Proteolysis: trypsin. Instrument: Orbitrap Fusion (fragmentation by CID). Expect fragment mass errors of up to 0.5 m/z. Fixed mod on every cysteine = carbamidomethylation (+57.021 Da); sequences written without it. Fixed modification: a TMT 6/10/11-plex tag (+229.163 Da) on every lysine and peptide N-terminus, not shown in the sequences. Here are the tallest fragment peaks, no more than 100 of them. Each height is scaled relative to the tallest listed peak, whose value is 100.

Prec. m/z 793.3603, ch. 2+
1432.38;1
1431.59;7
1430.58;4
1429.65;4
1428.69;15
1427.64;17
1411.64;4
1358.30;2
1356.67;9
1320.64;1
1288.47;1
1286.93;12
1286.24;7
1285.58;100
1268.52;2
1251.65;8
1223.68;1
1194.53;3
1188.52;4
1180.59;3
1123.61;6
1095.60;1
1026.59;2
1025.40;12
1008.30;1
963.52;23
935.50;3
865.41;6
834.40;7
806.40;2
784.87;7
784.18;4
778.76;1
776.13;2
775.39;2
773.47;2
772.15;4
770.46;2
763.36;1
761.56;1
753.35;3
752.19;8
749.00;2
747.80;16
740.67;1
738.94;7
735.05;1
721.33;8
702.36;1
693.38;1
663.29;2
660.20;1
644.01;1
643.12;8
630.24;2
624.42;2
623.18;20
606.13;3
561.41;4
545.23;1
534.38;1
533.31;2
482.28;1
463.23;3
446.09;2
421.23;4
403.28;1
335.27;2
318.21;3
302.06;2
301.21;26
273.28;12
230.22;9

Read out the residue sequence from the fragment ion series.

Given a precursor m/z of 793.3603 and a charge of 2+, the neutral mass equals 1584.706 Da.

y series (read from the C-terminus; start 19.018, water plus a proton):
y2 335.27: +316.25 = a gap that could be C(+57.02) + R
y(n) 463.23: +127.96 = a gap that could be Q, or A + G
y(n) 623.18: +159.95 = C(+57.02)
y(n) 752.19: +129.01 = E
y(n) 865.41: +113.22 = L/I
y(n) 1025.40: +159.99 = C(+57.02)
y(n) 1188.52: +163.12 = Y
y(n) 1285.58: +97.06 = P
Taking the last y ion from MH+ leaves 300.13 = A with the terminal +229.16

b ions: N-terminus first, starting mass one proton (1.007):
b1 301.21: +300.20 = A with the terminal +229.16
b3 561.41: +260.20 = a gap that could be E + M, or F + L/I, or L/I + M(+15.99), or P + Y
b4 721.33: +159.92 = C(+57.02)
b5 834.40: +113.07 = L/I
b6 963.52: +129.12 = E
b7 1123.61: +160.09 = C(+57.02)
b8 1180.59: +56.98 = G
b9 1251.65: +71.06 = A
b10 1411.64: +159.99 = C(+57.02)
How far from the last b ion to MH+ minus water? 156.06 = R

It matches APYCIECGACR, which is 1584.705 Da by calculation. The steps do not tell L from I, so the letters chosen there are not shown by the ladders.

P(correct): 99%
Fragment assignments:
273.28: a1
301.21: b1
318.21: y2-NH3
335.27: y2
446.09: y4-NH3
463.23: y4
561.41: b3
606.13: y5-NH3
623.18: y5
721.33: b4
752.19: y6
753.35: y6 isotope
834.40: b5
865.41: y7
935.50: a6
963.52: b6
1025.40: y8
1026.59: y8 isotope
1123.61: b7
1180.59: b8
1188.52: y9
1251.65: b9
1268.52: y10-NH3
1285.58: y10
1411.64: b10